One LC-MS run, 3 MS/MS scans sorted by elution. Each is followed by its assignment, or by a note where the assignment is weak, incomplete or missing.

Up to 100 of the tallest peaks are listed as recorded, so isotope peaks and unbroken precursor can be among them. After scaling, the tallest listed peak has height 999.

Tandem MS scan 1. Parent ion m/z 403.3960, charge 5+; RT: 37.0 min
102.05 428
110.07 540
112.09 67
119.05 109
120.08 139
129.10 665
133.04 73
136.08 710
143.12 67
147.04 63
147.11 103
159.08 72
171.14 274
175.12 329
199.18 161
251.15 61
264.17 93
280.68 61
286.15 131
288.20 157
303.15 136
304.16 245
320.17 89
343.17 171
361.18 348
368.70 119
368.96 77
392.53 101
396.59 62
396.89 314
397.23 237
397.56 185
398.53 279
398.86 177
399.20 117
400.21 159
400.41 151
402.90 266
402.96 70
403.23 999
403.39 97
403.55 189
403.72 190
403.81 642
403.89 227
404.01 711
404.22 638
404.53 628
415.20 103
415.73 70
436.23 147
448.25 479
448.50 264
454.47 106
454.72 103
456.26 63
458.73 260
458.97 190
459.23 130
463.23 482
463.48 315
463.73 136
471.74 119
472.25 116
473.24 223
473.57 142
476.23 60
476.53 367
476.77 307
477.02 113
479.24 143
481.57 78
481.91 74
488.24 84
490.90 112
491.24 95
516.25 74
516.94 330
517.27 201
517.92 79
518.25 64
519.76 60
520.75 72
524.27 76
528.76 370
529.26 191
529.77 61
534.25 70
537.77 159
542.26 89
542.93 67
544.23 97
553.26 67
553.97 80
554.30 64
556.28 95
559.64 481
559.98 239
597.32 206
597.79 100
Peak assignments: 175.12 y1 +R | 304.16 y2 +E | 361.18 y3 +G | 415.20 y8^2 | 471.74 y9^2 +L | 528.76 y10^2 +N | 398.53 y11^3 +H | 436.23 y12^3 +L | 479.24 y13^3 +E | 320.17 b2 +YR | 286.15 y2-H2O | 343.17 y3-H2O | 463.23 y9-NH3^2 | 519.76 y10-H2O^2 | 303.15 b2-NH3 | 403.39 precursor^5 | 544.23 internal REEE | 102.05 imm. E | 110.07 imm. H | 112.09 imm. R-NH3 | 136.08 imm. Y | 398.86 y11^3 iso1 | 399.20 y11^3 iso2 | 463.73 y9-NH3^2 iso1 | 529.26 y10^2 iso1 | 529.77 y10^2 iso2
Matches:
  YREEELHNLRGDGT[-18.0106]GER | likely
  YREEELHNLRGD[-18.0106]GTGER | long shot
Positional isomers that this scan does not fully resolve.
Observed mass: 2011.944 Da

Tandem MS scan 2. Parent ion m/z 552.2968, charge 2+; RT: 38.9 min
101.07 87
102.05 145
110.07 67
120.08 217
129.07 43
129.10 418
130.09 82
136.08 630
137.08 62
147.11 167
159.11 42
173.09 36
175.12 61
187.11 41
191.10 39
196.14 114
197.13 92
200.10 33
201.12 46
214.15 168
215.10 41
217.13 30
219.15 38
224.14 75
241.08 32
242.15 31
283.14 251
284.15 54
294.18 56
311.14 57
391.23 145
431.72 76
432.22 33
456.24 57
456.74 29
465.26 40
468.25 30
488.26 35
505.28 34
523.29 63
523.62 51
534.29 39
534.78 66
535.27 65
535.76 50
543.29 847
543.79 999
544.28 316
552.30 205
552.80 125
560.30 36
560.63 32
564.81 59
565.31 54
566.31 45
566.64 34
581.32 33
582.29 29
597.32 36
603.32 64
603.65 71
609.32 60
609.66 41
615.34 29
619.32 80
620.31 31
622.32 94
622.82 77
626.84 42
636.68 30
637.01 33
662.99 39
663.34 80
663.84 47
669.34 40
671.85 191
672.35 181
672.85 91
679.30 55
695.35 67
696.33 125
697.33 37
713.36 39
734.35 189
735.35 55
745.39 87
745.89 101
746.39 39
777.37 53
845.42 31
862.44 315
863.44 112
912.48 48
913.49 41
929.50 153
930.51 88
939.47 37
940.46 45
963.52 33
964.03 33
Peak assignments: 147.11 y1 +K | 294.18 y2 +F | 391.23 y3 +P | 505.28 y4 +N | 619.32 y5 +N | 734.35 y6 +N[+0.9840] | 862.44 y7 +K | 431.72 y7^2 | 488.26 y8^2 +I | 242.15 b2 +QI | 713.36 b6 | 129.10 y1-H2O | 130.09 y1-NH3 | 845.42 y7-NH3 | 224.14 b2-H2O | 468.25 b4-NH3 | 582.29 b5-NH3 | 695.35 b6-H2O | 696.33 b6-NH3 | 939.47 b8-H2O | 940.46 b8-NH3 | 101.07 a1 | 214.15 a2 | 543.29 precursor-H2O^2 | 543.79 precursor-NH3^2 | 552.30 precursor^2 | 120.08 imm. F | 432.22 y7^2 iso1 | 544.28 precursor-NH3^2 iso1 | 552.80 precursor^2 iso1 | 697.33 b6-NH3 iso1 | 735.35 y6 iso1 | 863.44 y7 iso1
Matches:
  QIKN[+0.9840]NNPFK | near certain
Formula: C49H78N14O15
Precursor error: +1.8 ppm
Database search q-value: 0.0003
Observed mass: 1102.579 Da
Order not shown by the fragments: none

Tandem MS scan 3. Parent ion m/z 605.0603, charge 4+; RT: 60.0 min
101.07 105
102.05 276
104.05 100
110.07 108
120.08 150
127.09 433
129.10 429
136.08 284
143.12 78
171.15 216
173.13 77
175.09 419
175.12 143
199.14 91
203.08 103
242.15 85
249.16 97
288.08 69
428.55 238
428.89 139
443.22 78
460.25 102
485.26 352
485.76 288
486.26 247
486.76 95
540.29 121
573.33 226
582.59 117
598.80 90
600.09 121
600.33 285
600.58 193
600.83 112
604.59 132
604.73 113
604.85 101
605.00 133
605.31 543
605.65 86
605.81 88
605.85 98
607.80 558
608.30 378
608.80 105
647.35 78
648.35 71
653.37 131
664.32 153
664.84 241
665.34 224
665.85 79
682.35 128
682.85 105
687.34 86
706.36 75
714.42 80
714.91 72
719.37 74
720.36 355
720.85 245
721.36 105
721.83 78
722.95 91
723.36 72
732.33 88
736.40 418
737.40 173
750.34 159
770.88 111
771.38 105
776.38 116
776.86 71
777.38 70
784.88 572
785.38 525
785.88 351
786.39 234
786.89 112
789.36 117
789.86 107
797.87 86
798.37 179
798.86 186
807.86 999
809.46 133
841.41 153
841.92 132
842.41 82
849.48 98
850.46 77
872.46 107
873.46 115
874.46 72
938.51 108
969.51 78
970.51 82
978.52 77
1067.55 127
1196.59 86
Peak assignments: 736.40 y6 | 849.48 y7 +L | 682.35 y18^3 | 970.51 b9 | 784.88 b15^2 | 841.41 b16^2 +L | 129.10 y1-H2O | 719.37 y6-NH3 | 460.25 y8-NH3^2 | 776.38 b15-NH3^2 | 173.13 a2 | 101.07 imm. Q | 102.05 imm. E | 120.08 imm. F | 737.40 y6 iso1 | 785.38 b15^2 iso1 | 785.88 b15^2 iso2 | 786.39 b15^2 iso3 | 841.92 b16^2 iso1 | 842.41 b16^2 iso2
Matches:
  TVGDLLKENETN[-17.0265]PSSLQEKFGK | long shot
  TVGDLLKEN[-17.0265]ETNPSSLQEKFGK | long shot
Positional isomers that this scan does not fully resolve.
Observed mass: 2416.212 Da

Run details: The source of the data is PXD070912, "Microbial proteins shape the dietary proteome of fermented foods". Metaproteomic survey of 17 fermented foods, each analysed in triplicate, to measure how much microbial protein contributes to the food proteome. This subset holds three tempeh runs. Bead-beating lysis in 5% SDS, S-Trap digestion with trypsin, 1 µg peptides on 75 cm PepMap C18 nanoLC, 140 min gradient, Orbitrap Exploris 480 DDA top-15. Sample details: material: tempeh; extract: SDS lysate, S-Trap tryptic peptides. Peptides were generated by digestion with trypsin. Fragmentation was carried out by HCD, with Orbitrap Exploris 480 as the instrument.